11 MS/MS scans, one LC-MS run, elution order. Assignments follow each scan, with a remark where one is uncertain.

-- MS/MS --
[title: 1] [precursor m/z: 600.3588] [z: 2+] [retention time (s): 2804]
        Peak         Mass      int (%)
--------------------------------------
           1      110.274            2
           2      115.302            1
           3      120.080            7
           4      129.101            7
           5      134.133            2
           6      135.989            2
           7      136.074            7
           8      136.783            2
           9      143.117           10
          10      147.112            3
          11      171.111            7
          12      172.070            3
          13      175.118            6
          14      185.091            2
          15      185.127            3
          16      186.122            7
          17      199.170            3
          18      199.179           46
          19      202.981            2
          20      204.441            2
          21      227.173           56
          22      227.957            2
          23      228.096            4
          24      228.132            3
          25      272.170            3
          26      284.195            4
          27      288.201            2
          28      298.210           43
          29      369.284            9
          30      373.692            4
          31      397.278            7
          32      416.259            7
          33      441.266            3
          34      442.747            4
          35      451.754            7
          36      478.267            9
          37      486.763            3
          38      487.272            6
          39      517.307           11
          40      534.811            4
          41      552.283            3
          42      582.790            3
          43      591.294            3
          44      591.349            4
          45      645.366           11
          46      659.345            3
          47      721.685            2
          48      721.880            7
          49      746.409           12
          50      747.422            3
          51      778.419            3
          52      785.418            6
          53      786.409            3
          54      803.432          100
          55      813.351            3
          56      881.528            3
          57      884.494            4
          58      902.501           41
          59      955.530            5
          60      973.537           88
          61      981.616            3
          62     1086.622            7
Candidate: ILAVGTQTGALR, probability 0.99
Matched peaks:
- y1, 175.118
- y2, 288.201
- y4, 416.259
- y5, 517.307
- y6, 645.366
- y7, 746.409
- y8, 803.432
- y9, 902.501
- y9++, 451.754
- y10, 973.537
- y10++, 487.272
- y11, 1086.622
- b2, 227.173
- b3, 298.210
- b4, 397.278
- y8-H2O, 785.418
- y8-NH3, 786.409
- y9-H2O, 884.494
- y9-H2O++, 442.747
- y10-H2O, 955.530
- y10-H2O++, 478.267
- y11-H2O++, 534.811
- a2, 199.179
- a4, 369.284
- parent-H2O++, 591.349
- int AV-CO, 143.117
- int AV, 171.111
- int LA, 185.127
- int AVG, 228.132
- int LAV, 284.195

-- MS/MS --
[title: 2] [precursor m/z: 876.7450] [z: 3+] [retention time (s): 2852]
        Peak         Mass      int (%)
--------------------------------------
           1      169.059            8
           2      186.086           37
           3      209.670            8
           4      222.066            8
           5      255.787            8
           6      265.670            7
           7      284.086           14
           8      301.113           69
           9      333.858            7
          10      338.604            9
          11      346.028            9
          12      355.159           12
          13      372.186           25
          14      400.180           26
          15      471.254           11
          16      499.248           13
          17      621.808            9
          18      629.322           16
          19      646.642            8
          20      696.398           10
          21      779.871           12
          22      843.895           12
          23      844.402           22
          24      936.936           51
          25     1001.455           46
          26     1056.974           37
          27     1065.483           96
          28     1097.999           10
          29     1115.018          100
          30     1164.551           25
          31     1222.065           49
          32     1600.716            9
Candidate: GQDVVQEWQETSPTREEPAGEQK, probability 0.90
Matched peaks:
- y6, 629.322
- y14++, 779.871
- y15++, 843.895
- y16++, 936.936
- y17++, 1001.455
- y18++, 1065.483
- y19++, 1115.018
- y20++, 1164.551
- y21++, 1222.065
- b2, 186.086
- b3, 301.113
- b4, 400.180
- b5, 499.248
- y18-NH3++, 1056.974
- b2-NH3, 169.059
- b3-NH3, 284.086
- a4, 372.186
- a5, 471.254
- int EPAG, 355.159
- y15++ iso1, 844.402

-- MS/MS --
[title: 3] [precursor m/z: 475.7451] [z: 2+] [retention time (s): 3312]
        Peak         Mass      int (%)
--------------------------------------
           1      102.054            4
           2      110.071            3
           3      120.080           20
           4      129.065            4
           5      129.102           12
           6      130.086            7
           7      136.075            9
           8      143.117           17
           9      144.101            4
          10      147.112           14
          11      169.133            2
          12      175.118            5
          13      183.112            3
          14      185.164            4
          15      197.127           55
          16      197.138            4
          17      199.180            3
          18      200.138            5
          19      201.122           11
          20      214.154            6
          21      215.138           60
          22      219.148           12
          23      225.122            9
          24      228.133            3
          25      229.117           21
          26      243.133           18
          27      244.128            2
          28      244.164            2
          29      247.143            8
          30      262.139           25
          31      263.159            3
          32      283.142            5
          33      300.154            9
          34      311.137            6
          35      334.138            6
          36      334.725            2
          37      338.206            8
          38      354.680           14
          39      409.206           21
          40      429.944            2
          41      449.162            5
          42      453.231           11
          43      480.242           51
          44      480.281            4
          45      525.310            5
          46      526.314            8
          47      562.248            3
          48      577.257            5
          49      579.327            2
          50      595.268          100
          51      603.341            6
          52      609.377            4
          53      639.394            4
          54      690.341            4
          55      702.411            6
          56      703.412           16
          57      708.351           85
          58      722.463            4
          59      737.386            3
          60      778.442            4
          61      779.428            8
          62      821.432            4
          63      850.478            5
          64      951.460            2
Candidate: EILDAFDK, probability 0.99
Matched peaks:
- y1, 147.112
- y2, 262.139
- y3, 409.206
- y4, 480.242
- y5, 595.268
- y6, 708.351
- y6++, 354.680
- y7, 821.432
- b2, 243.133
- y1-H2O, 129.102
- y1-NH3, 130.086
- y2-H2O, 244.128
- y5-H2O, 577.257
- y6-H2O, 690.341
- b2-H2O, 225.122
- b3-H2O, 338.206
- b4-H2O, 453.231
- a1, 102.054
- a2, 215.138
- int LD-CO, 201.122
- int LD, 229.117
- int LDA, 300.154
- int DAF, 334.138
- int DAFD, 449.162
- imm(F), 120.080

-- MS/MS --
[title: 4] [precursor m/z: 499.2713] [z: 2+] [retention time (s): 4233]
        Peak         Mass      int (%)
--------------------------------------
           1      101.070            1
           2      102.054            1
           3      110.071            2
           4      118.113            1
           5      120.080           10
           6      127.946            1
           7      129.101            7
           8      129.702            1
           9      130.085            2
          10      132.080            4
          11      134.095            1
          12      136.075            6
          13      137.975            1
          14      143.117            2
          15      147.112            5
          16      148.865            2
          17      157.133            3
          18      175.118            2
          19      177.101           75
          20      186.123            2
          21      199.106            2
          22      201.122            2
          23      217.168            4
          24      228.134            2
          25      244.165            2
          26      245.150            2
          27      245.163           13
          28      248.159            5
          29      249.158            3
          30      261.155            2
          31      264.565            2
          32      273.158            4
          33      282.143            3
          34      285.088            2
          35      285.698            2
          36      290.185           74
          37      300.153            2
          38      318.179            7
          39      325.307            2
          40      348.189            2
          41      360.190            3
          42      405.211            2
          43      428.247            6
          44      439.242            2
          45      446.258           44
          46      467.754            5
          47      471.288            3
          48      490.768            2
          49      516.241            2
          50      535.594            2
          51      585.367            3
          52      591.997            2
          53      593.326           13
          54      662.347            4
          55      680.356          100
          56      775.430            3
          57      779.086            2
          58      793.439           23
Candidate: FGLYGLAEK, probability 0.65
Matched peaks:
- y1, 147.112
- y6, 680.356
- y7, 793.439
- b3, 318.179
- y1-H2O, 129.101
- y1-NH3, 130.085
- y6-H2O, 662.347
- y7-H2O, 775.430
- a2, 177.101
- a3, 290.185
- int YGLA, 405.211
- imm(E), 102.054
- imm(F), 120.080
- imm(Y), 136.075

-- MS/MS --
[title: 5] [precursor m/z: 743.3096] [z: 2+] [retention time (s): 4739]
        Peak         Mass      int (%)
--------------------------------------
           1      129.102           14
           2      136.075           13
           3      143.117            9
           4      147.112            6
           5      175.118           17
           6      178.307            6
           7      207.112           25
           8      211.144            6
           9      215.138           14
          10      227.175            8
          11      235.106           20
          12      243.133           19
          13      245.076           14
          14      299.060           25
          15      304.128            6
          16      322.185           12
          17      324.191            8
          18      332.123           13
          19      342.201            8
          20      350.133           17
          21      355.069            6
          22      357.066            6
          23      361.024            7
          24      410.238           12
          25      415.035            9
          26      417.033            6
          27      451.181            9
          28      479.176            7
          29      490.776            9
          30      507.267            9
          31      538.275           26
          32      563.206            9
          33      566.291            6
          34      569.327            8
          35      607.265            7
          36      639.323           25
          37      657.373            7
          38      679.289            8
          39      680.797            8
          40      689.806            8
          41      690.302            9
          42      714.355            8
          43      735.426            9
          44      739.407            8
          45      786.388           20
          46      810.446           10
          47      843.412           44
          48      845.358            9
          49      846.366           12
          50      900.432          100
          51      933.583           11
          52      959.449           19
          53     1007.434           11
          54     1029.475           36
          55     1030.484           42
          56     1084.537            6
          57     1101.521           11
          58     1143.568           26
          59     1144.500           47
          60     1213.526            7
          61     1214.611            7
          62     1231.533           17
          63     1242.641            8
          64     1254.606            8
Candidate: no peptide assigned

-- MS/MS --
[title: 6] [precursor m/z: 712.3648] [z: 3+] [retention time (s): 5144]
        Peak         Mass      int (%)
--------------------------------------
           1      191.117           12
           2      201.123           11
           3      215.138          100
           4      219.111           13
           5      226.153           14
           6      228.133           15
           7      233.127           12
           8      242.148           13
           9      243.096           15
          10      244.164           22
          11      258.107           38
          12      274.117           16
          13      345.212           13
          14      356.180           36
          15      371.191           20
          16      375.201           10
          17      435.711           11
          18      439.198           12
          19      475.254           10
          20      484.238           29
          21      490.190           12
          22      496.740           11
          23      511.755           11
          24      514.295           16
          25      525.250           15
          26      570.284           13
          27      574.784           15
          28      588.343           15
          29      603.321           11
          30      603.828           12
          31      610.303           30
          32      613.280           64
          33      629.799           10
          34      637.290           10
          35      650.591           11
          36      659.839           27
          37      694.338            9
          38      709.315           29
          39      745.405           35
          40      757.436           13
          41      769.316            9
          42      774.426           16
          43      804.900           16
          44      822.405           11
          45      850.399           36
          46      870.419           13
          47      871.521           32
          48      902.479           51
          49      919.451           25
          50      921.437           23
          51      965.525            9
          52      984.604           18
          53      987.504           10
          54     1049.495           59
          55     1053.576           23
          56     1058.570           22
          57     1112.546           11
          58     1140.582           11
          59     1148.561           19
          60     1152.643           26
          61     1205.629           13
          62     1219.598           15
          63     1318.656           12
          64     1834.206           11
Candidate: AIEHADGGVAAGVAVLDNPYPV, probability 0.90
Matched peaks:
- y2, 215.138
- y4, 475.254
- y9, 987.504
- b6, 637.290
- b9, 850.399
- b10, 921.437
- b11++, 496.740
- b12, 1049.495
- b12++, 525.250
- b13, 1148.561
- b13++, 574.784
- b14, 1219.598
- b14++, 610.303
- b15, 1318.656
- b15++, 659.839
- b18-NH3++, 822.405
- int GVA, 228.133
- int VAA, 242.148
- int DNPY, 490.190

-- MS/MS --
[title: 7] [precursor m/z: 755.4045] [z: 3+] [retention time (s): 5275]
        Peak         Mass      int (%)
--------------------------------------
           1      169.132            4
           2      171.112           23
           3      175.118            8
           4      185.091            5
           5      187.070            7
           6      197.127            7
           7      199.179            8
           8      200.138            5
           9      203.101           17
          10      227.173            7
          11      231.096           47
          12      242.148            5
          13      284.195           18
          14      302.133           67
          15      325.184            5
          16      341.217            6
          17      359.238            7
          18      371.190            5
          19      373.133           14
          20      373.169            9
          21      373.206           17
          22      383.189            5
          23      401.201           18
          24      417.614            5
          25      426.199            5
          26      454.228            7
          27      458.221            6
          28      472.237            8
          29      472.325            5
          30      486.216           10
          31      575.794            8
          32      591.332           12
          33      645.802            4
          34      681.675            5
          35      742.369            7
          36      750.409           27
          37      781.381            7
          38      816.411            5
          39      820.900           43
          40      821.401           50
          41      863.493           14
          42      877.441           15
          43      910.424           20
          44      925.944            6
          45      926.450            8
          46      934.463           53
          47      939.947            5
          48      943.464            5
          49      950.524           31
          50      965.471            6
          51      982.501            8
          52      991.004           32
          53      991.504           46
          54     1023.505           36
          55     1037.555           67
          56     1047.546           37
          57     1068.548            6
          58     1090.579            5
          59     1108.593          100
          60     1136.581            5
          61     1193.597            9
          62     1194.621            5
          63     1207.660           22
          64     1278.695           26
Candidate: AVLLNLGTIELYGSNDPYRR, probability 0.90
Matched peaks:
- y1, 175.118
- y4, 591.332
- y14++, 820.900
- y15++, 877.441
- y16++, 934.463
- y17++, 991.004
- y18++, 1047.546
- b2, 171.112
- b3, 284.195
- y16-NH3++, 925.944
- int LLN, 341.217
- int GTIE, 401.201
- y14++ iso1, 821.401
- y16-NH3++ iso1, 926.450
- y17++ iso1, 991.504
Further peaks fit a co-eluting peptide: DAEGILEDLQSYR (2+, m/z 754.87): b2 187.070, b4 373.133, b5 486.216, y6 781.381, y7 910.424, y8 1023.505, y9 1136.581

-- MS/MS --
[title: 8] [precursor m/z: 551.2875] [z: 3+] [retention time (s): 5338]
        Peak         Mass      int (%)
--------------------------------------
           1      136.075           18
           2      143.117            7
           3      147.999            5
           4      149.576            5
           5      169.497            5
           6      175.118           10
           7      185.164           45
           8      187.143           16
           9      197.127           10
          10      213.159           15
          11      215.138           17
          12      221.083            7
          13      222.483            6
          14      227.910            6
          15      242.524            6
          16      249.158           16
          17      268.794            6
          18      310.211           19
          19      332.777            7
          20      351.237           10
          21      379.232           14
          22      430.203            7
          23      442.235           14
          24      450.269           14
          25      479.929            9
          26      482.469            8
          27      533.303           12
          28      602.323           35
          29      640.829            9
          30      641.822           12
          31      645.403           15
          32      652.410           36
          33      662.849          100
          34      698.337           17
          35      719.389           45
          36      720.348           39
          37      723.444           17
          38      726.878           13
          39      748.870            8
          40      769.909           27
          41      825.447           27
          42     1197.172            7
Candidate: no peptide assigned

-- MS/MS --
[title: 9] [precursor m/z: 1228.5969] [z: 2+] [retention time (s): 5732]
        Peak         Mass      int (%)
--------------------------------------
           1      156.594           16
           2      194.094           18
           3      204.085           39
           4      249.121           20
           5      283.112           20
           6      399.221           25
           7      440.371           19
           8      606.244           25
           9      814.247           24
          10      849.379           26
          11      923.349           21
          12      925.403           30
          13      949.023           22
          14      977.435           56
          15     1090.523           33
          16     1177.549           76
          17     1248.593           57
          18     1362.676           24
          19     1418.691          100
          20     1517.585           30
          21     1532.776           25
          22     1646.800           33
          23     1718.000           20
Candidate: TFAQFSQDIGLASLGASDEEIEK, probability 0.90
Matched peaks:
- y7, 849.379
- y9, 977.435
- y10, 1090.523
- y11, 1177.549
- y12, 1248.593
- y14, 1418.691
- y16, 1646.800
- b2, 249.121
- b8, 925.403
- int DIGL, 399.221

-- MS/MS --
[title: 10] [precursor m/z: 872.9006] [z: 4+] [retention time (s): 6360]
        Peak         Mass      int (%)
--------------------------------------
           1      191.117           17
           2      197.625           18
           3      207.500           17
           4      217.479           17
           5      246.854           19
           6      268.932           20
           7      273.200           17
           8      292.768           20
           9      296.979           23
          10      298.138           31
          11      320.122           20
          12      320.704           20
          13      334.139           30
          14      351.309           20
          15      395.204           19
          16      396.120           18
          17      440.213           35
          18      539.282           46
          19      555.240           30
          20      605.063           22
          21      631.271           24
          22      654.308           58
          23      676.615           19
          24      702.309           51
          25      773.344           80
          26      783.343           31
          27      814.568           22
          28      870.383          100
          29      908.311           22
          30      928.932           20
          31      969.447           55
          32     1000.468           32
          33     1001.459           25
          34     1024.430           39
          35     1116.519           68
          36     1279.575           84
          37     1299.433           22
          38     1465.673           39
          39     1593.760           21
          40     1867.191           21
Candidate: AFDPEAAAVQPYQDQTYQSVYFVSESFSDAK, probability 0.90
Matched peaks:
- y6, 654.308
- y7, 783.343
- y8, 870.383
- y9, 969.447
- y10, 1116.519
- y11, 1279.575
- y13, 1465.673
- y14, 1593.760
- b3, 334.139
- b6, 631.271
- b7, 702.309
- b8, 773.344
- b10, 1000.468
- a2, 191.117
- int PEA, 298.138
- int PEAAA, 440.213
- int PEAAAV, 539.282

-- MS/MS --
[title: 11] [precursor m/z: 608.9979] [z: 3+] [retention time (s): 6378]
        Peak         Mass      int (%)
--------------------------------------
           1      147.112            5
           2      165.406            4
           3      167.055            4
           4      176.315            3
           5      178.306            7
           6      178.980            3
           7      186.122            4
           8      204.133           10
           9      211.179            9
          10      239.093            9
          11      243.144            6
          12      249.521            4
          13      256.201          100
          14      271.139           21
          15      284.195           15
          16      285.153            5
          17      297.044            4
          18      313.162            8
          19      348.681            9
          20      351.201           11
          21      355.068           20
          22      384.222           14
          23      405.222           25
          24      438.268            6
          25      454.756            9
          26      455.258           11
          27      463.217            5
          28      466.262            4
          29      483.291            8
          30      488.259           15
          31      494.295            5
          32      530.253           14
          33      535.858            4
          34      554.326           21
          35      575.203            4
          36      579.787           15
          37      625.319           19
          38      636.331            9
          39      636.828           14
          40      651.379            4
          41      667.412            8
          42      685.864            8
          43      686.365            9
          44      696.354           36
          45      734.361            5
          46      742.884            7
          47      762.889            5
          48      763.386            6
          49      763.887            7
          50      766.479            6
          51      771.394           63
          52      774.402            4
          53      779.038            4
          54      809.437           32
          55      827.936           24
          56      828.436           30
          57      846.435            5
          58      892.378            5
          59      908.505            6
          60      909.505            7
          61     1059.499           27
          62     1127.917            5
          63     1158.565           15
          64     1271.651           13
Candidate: not identified

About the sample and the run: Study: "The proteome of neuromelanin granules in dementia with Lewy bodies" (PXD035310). The sample under study is from Homo sapiens. The sample was digested using trypsin. The mass spectrometer used was Orbitrap Fusion Lumos, with HCD as the fragmentation method.